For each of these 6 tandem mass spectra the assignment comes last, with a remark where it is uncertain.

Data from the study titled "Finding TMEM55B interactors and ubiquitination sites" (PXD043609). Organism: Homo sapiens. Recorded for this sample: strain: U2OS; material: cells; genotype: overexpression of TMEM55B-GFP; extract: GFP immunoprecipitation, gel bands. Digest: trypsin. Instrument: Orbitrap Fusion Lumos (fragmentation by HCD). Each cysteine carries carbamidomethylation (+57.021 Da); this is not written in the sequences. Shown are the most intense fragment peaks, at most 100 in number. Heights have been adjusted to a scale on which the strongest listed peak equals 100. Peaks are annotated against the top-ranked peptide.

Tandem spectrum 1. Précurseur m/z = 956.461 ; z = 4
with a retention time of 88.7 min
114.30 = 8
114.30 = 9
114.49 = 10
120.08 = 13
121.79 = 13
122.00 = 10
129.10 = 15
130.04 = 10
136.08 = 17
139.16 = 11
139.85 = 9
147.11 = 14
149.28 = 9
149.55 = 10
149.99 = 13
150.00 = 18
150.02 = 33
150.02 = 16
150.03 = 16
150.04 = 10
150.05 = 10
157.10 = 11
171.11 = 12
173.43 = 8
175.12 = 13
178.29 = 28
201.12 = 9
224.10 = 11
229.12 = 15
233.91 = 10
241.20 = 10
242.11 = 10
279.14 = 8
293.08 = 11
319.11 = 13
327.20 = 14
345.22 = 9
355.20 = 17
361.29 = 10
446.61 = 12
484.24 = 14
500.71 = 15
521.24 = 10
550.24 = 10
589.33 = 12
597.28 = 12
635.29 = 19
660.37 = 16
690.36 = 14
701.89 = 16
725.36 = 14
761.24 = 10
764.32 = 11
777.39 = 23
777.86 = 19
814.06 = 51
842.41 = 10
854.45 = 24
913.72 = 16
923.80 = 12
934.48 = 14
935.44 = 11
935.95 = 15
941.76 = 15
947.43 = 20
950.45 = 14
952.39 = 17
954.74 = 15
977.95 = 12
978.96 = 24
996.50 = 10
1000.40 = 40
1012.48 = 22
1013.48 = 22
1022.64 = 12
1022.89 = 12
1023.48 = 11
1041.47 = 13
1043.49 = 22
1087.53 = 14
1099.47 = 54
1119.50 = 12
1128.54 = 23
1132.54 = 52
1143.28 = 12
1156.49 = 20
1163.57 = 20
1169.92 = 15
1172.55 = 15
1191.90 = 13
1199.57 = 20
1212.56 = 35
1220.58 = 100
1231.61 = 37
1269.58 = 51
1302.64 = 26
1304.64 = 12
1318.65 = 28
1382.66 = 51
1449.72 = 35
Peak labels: 120.08 immonium F | 129.10 y1-H2O | 136.08 immonium Y | 147.11 y1 | 171.11 internal AV | 201.12 a2 | 224.10 internal PSG-H2O | 229.12 b2 | 242.11 internal PSG | 355.20 internal GLPS | 484.24 internal PSGLE | 500.71 b9(2+) | 550.24 b10(2+) | 589.33 y6 | 635.29 b12(2+) | 660.37 y7 | 725.36 y14(2+) | 764.32 b7-CH4SO | 814.06 y23(3+) | 842.41 y16(2+) | 854.45 y9 | 978.96 y18(2+) | 1000.40 b9 | 1043.49 y19(2+) | 1099.47 b10 | 1128.54 y21(2+) | 1132.54 y11 | 1212.56 b11 | 1220.58 y23(2+) | 1231.61 y12 | 1269.58 b12 | 1302.64 y13 | 1382.66 b13 | 1449.72 y14
Proposed peptide: VEM(ox)EDAHTAVIGLPSGLESWSFFAVYDGHAGSQVAK via the M+1 peak (highly likely, 90%) or VEMEDAH(ox)TAVIGLPSGLESWSFFAVYDGHAGSQVAK via the M+1 peak (less likely, 10%)
The fragments leave the site open.

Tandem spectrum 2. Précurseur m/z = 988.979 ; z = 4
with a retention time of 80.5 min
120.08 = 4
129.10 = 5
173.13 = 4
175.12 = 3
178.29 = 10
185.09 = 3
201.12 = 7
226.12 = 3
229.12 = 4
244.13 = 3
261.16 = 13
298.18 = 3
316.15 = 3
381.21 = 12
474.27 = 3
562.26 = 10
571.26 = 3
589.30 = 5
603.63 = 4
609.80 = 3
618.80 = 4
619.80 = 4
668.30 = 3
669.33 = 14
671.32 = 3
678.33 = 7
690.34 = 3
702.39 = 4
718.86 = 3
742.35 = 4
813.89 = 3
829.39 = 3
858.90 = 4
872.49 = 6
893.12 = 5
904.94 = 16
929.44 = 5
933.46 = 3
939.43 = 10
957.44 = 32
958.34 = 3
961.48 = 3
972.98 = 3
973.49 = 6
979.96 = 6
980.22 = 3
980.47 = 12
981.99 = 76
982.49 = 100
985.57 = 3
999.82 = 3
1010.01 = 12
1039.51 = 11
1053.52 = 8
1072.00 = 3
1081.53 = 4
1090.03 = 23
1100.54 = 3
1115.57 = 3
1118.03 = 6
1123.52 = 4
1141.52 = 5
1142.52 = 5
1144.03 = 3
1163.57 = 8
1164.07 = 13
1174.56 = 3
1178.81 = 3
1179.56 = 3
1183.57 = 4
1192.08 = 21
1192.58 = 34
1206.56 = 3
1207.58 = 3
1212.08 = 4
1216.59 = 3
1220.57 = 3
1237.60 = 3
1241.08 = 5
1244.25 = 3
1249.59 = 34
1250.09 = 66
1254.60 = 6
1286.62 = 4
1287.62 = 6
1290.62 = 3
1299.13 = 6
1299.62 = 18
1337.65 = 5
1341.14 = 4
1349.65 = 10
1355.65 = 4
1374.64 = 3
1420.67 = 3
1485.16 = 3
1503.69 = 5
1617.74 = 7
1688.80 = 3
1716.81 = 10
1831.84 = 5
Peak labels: 120.08 immonium F | 129.10 a2 | 173.13 internal SL-CO | 175.12 y1 | 185.09 internal PS | 201.12 internal SL | 226.12 internal QP | 298.18 internal PSL | 316.15 internal TVD | 562.26 b11-H2O(2+) | 571.26 b11(2+) | 589.30 y5 | 618.80 b12-H2O(2+) | 669.33 b13-H2O(2+) | 671.32 b6 | 678.33 b13(2+) | 702.39 y6 | 718.86 b14-H2O(2+) | 742.35 b7 | 813.89 b16(2+) | 829.39 b8 | 872.49 y8 | 929.44 b18-NH3(2+) | 933.46 y16(2+) | 939.43 b9-H2O | 957.44 b9 | 972.98 y17-H2O(2+) | 973.49 y17-NH3(2+) | 981.99 y17(2+) | 982.49 y17(2+) M+1 | 985.57 y9 | 1039.51 y18(2+) | 1081.53 y19-NH3(2+) | 1090.03 y19(2+) | 1123.52 b11-H2O | 1141.52 b11 | 1142.52 b11 M+1 | 1163.57 y20(2+) | 1164.07 y20(2+) M+1 | 1183.57 y21-NH3(2+) | 1192.08 y21(2+) | 1192.58 y21(2+) M+1 | 1241.08 y22-NH3(2+) | 1249.59 y22(2+) | 1250.09 y22(2+) M+1 | 1254.60 b12 | 1290.62 y23-NH3(2+) | 1299.13 y23(2+) | 1299.62 y23(2+) M+1 | 1337.65 b13-H2O | 1341.14 y24-NH3(2+) | 1349.65 y24(2+) | 1355.65 b13 | 1716.81 b32-H2O(2+)
Proposed peptide: VGETFHASQPSLTVDGFTDPSNSERFCLGLLSNVNR via the M+1 peak (almost certain, 99%)

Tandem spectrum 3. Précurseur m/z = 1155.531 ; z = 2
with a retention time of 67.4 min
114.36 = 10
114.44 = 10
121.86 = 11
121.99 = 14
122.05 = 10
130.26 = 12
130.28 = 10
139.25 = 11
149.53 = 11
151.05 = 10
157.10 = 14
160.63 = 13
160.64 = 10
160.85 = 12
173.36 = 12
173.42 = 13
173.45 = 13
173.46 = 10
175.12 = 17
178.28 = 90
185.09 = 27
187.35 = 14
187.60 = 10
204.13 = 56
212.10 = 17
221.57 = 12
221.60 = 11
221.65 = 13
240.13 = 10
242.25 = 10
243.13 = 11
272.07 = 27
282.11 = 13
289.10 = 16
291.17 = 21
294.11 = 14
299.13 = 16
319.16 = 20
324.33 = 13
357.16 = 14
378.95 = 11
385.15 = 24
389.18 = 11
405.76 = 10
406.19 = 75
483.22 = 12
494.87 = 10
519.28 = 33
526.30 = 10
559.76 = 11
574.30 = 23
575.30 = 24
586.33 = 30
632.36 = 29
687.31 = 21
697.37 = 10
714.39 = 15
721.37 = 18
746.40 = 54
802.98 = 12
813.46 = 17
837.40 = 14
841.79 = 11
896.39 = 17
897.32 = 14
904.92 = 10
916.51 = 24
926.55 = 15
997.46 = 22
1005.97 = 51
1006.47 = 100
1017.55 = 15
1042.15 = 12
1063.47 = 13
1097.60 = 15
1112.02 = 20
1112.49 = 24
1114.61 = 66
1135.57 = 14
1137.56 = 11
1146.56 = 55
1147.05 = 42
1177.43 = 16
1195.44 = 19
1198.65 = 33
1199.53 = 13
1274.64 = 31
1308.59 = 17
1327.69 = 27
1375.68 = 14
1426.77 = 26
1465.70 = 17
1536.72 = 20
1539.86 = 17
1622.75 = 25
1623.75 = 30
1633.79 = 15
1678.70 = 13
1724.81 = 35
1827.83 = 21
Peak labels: 157.10 a2 | 185.09 b2 | 204.13 y2 | 282.11 b3-NH3 | 299.13 b3 | 319.16 y3 | 389.18 internal PSGF | 406.19 y4 | 483.22 b5 | 519.28 y5 | 632.36 y6 | 687.31 b7 | 746.40 y7 | 904.92 y17-H2O(2+) | 916.51 y9 | 997.46 y19-NH3(2+) | 1005.97 y19(2+) | 1006.47 y19(2+) M+1 | 1017.55 y10 | 1114.61 y11 | 1177.43 b11-H2O | 1195.44 b11 | 1274.64 y12 | 1375.68 y13 | 1622.75 y15 | 1623.75 y15 M+1
Proposed peptide: SPNPSGFSCTCPTGINLLSDGK via the M+1 peak (almost certain, 99%)

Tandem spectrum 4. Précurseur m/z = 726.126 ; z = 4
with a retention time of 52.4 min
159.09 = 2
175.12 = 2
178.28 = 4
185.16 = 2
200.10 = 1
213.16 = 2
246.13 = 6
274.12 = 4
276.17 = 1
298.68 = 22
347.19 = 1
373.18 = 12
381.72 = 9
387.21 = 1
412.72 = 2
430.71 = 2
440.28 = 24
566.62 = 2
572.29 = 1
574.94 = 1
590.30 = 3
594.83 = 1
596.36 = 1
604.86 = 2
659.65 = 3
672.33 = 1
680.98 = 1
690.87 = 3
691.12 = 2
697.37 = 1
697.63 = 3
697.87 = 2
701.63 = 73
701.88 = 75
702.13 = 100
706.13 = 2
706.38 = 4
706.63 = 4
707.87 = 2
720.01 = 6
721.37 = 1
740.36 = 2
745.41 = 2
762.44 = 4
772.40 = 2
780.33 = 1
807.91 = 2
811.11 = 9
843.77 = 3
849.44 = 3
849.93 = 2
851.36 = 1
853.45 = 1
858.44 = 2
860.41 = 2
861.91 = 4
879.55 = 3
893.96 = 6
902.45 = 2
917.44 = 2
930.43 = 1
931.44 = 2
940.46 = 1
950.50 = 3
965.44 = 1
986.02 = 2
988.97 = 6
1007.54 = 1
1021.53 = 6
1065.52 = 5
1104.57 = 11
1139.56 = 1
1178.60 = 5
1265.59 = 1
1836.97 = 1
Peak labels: 175.12 y1 | 298.68 y5(2+) | 373.18 b3 | 381.72 y7-H3PO4(2+) | 412.72 b7(2+) | 430.71 y7(2+) | 594.83 b11(2+) | 596.36 y5 | 701.63 precursor-H3PO4(4+) | 701.88 precursor-H3PO4(4+) M+1 | 702.13 precursor-H3PO4(4+) M+2 | 707.87 b13(2+) | 762.44 y7-H3PO4 | 772.40 b14(2+) | 807.91 b15(2+) | 843.77 y24(3+) | 858.44 b16(2+) | 860.41 y7 | 893.96 b17(2+) | 950.50 b18(2+) | 986.02 b19(2+) | 1021.53 b20(2+) | 1104.57 b22-H3PO4(2+)
Proposed peptide: TRDPTPRPPGLPEEATALAAPS(ph)PPRAR (almost certain, 99%)

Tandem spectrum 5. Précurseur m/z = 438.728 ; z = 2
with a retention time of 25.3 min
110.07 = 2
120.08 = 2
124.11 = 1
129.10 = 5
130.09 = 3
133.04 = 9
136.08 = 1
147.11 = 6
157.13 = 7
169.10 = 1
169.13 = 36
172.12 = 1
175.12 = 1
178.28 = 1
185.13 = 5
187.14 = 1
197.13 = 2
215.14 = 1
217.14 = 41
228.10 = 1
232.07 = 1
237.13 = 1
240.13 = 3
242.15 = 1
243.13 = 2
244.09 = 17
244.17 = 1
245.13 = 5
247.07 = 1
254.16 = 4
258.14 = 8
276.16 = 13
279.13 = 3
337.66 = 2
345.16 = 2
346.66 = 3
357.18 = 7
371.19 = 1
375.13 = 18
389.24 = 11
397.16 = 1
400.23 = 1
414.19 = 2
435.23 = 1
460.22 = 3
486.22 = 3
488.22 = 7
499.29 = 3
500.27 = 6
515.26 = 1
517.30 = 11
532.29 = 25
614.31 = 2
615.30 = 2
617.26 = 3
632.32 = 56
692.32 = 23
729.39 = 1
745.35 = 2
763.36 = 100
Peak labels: 129.10 y1-H2O | 130.09 y1-NH3 | 147.11 y1 | 215.14 internal IE-CO | 217.14 a2 | 242.15 internal QI | 243.13 internal IE | 244.09 internal DQ | 245.13 b2 | 247.07 internal MD | 258.14 y2-H2O | 276.16 y2 | 357.18 internal DQI | 371.19 internal QIE | 375.13 internal MDQ | 389.24 y3 | 460.22 a4 | 486.22 internal DQIE | 488.22 b4 | 499.29 y4-H2O | 500.27 y4-NH3 | 517.30 y4 | 614.31 y5-H2O | 615.30 y5-NH3 | 632.32 y5 | 745.35 y6-H2O | 763.36 y6
Proposed peptide: IMDQIEK (almost certain, 99%)

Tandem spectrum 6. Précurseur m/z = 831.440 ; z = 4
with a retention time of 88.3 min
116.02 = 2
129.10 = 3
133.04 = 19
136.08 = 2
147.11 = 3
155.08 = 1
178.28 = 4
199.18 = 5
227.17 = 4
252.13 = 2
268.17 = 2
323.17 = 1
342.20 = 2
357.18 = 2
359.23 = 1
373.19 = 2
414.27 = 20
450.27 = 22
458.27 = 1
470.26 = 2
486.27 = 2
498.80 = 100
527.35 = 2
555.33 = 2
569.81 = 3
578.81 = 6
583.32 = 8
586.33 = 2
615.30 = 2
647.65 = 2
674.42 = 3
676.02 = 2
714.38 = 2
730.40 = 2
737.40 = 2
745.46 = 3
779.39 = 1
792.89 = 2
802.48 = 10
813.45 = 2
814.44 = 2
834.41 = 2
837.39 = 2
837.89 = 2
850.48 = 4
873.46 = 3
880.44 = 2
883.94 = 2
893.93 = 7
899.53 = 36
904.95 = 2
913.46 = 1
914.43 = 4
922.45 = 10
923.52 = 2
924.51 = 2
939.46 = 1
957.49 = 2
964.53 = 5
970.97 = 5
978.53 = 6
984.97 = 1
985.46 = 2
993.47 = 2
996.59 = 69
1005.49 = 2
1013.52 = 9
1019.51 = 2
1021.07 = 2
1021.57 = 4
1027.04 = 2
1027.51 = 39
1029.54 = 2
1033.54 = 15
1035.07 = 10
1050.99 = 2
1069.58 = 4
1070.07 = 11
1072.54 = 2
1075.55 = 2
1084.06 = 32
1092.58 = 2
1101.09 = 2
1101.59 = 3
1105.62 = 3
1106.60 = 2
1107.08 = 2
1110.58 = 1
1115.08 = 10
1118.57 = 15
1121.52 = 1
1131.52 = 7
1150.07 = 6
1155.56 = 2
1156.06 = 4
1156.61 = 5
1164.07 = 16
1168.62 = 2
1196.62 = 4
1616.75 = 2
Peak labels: 129.10 y1-H2O | 133.04 immonium C(cam) | 147.11 y1 | 155.08 internal GP | 199.18 a2 | 227.17 b2 | 252.13 internal PPG | 268.17 internal LGP | 323.17 internal PPGA | 342.20 b3 | 357.18 internal LDQ | 373.19 internal PGAF | 414.27 y4 | 450.27 y9(2+) | 470.26 b4 | 486.27 internal PGAFL | 498.80 y10(2+) | 527.35 y5 | 578.81 y11(2+) | 583.32 internal PPGAFL | 615.30 b18(3+) | 647.65 b19(3+) | 674.42 y6 | 745.46 y7 | 802.48 y8 | 837.39 b16(2+) | 837.89 b16(2+) M+1 | 873.46 b18-H3PO4(2+) | 893.93 b17(2+) | 899.53 y9 | 922.45 b18(2+) | 964.53 b9 | 970.97 b19(2+) | 978.53 b20-H3PO4(2+) | 996.59 y10 | 1027.51 b20(2+) | 1033.54 b10-H3PO4 | 1035.07 b21-H3PO4(2+) | 1084.06 b21(2+) | 1115.08 b22-H3PO4(2+) | 1131.52 b10 | 1155.56 b22-NH3(2+) | 1156.06 b22-NH3(2+) M+1 | 1156.61 y11 | 1164.07 b22(2+) | 1616.75 b15
Proposed peptide: LLDQPSGPRS(ph)PPGPHGLGPLLCPPGAFLPGLK (more likely than not, 70%) or LLDQPS(ph)GPRSPPGPHGLGPLLCPPGAFLPGLK (less likely, 15%)
The fragments leave the site open.